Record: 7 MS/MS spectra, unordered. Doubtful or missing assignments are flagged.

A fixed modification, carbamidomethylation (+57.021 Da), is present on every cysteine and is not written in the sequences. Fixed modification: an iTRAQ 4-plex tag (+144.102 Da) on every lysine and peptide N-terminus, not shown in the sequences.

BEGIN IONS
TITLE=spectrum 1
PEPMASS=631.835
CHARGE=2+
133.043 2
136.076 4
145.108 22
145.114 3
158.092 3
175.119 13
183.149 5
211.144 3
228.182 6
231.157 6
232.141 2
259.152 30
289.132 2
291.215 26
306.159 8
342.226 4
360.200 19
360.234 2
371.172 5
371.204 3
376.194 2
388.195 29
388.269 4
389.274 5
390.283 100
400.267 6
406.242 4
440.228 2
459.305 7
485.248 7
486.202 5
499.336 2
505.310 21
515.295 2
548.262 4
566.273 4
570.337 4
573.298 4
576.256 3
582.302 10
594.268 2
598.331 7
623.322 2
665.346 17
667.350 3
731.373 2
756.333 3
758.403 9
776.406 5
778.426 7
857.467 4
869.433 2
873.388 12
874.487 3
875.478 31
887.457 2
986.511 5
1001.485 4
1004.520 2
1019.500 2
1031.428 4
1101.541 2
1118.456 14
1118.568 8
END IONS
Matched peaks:
y1 +K: 291.215
y2 +D: 406.242
y5 +VSW: 778.426
y6 +P: 875.478
b2 +QD: 388.195
b3 +P: 485.248
y6-18: 857.467
b2-17: 371.172
a2: 360.200
p-17^2+: 623.322
intact tag: 145.108
Assignment: QDPVSWDK (prob. 30%) or DGAPVATNAFR (prob. 5%)

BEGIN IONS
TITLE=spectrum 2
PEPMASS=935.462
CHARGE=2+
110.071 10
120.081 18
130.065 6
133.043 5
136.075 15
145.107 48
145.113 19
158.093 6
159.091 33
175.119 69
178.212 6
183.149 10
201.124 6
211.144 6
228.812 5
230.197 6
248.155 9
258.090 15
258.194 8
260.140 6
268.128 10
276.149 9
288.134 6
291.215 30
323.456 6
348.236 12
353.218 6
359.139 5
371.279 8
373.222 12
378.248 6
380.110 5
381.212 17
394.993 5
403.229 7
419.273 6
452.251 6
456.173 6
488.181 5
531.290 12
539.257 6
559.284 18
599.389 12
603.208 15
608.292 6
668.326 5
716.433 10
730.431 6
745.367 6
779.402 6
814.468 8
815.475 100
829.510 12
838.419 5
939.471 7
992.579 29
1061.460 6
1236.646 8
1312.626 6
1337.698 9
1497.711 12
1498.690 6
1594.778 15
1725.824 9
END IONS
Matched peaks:
y1 +R: 175.119
y4 +NYS: 539.257
y6 +WI: 838.419
y7 +T: 939.471
y11: 1497.711
b1 +I: 258.194
b2 +D: 373.222
b4 +GE: 559.284
b5 +W: 745.367
y1-17: 158.093
a1: 230.197
a4: 531.290
int(DGEW): 488.181
Y immonium: 136.075
W immonium: 159.091
Assignment: IDGEWWTWINYSR (prob. 80%)

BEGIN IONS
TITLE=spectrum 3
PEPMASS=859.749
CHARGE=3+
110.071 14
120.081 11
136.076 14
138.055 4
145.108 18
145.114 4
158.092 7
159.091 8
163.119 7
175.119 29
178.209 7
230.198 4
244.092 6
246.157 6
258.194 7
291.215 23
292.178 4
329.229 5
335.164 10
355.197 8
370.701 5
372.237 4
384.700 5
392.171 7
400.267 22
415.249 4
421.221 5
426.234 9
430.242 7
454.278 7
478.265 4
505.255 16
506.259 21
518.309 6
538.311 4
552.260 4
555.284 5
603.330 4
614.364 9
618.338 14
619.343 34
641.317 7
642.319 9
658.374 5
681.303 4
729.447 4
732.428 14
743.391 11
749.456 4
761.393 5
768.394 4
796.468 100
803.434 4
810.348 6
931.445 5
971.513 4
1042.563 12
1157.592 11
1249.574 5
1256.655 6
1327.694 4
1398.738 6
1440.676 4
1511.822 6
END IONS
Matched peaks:
y1 +K: 291.215
y2 +Y: 454.278
y4 +GF: 658.374
b3 +SWH: 555.284
b4^2+ +N: 335.164
b5 +V: 768.394
b5^2+: 384.700
b6 +Y: 931.445
H immonium: 110.071
F immonium: 120.081
Y immonium: 136.076
W immonium: 159.091
intact tag: 145.108
Assignment: SWHNVYCVINNQEMGFYK (prob. 75%)

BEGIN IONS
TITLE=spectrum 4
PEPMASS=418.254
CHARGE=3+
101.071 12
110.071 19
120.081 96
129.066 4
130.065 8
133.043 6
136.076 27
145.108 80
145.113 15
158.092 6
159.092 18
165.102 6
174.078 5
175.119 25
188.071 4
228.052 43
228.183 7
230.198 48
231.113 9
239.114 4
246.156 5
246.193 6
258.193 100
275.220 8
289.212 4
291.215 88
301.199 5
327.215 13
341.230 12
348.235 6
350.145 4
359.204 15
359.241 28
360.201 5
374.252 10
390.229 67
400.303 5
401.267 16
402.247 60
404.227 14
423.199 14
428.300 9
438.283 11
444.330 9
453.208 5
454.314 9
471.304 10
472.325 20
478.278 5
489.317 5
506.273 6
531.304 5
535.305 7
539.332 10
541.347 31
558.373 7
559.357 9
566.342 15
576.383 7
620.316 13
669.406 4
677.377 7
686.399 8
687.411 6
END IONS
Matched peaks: -
Assignment: not identified

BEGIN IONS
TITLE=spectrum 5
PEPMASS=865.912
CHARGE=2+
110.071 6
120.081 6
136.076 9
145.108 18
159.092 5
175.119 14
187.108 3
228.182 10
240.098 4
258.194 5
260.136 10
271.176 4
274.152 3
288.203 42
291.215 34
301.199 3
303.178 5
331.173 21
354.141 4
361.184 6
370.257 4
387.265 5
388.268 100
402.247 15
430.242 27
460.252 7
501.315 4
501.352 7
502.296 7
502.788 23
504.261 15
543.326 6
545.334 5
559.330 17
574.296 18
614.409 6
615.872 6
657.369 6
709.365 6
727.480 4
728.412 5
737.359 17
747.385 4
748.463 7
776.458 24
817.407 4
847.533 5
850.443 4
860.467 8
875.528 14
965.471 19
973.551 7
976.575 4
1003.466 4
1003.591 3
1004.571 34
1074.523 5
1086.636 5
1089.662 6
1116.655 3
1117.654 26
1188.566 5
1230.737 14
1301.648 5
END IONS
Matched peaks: -
Assignment: unidentified

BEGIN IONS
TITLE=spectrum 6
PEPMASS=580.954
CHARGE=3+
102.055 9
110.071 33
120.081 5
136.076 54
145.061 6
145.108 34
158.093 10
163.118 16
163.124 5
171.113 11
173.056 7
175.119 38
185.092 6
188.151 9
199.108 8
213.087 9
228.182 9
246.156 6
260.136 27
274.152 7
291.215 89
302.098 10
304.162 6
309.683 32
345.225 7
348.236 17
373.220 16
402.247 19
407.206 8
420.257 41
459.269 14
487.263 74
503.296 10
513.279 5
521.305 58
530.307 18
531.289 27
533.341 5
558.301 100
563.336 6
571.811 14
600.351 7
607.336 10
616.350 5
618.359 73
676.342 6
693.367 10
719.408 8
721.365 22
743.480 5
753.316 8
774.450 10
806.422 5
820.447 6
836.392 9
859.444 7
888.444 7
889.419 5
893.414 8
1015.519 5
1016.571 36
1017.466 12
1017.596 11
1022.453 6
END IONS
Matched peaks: -
Assignment: unknown

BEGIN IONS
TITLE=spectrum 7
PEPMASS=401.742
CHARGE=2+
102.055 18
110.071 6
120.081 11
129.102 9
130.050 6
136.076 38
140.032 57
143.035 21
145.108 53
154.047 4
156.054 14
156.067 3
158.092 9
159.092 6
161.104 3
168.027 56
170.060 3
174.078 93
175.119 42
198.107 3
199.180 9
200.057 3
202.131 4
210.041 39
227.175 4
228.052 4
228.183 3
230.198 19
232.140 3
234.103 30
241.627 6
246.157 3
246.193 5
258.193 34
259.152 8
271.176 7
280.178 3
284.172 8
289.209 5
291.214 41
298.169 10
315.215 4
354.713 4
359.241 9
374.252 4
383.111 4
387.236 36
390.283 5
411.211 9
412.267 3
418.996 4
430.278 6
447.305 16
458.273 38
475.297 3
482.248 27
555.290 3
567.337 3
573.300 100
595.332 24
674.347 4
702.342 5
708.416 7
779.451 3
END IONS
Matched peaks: -
Assignment: none found

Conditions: Species of origin: Mus musculus. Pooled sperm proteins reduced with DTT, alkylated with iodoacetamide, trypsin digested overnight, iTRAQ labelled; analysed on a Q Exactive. Experimental condition: material: sperm; itraq mix: Cmtm4 knockout and wild type. Proteolytic enzyme: trypsin. Run on Q Exactive.